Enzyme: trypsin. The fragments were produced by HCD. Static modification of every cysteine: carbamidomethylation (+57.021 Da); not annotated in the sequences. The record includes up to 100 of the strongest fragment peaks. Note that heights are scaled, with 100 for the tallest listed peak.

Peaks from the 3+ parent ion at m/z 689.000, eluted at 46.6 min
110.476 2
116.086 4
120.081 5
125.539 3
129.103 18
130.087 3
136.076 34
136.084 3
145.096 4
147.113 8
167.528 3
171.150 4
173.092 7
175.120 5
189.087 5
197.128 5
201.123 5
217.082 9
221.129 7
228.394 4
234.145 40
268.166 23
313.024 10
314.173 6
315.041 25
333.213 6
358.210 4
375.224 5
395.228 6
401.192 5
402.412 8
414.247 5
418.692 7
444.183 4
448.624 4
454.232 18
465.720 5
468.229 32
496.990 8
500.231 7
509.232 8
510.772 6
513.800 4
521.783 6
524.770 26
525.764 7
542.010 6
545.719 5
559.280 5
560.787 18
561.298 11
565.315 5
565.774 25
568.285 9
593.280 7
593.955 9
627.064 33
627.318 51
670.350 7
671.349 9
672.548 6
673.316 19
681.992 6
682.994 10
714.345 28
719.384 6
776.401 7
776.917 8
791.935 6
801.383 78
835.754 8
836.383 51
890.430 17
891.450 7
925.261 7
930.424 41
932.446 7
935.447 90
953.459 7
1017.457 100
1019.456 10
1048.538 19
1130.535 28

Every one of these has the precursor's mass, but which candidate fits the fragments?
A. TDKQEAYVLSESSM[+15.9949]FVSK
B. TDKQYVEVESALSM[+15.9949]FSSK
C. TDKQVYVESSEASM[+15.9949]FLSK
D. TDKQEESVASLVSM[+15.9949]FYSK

Which one? A, TDKQEAYVLSESSM[+15.9949]FVSK. Ion matches (b and y): 23 for A, 4 for B, 5 for C and 4 for D.

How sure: secure, 99%
Peaks accounted for: 120.081 imm F, 129.103 y1-H2O, 130.087 y1-NH3, 136.076 imm Y, 147.113 y1, 173.092 b3++, 189.087 a2, 201.123 int. LS, 217.082 b2, 234.145 y2, 333.213 y3, 401.192 y7++, 418.692 b7++, 465.720 y8++, 468.229 b8++, 500.231 y9-H2O++, 509.232 y9++, 524.770 b9++, 559.280 b10-H2O++, 565.774 y10++, 568.285 b10++, 627.318 y5, 673.316 b6, 682.994 precursor-H2O+++, 714.345 y6, 801.383 y7, 836.383 b7, 930.424 y8, 935.447 b8, 953.459 y9-CH4SO, 1017.457 y9, 1048.538 b9, 1130.535 y10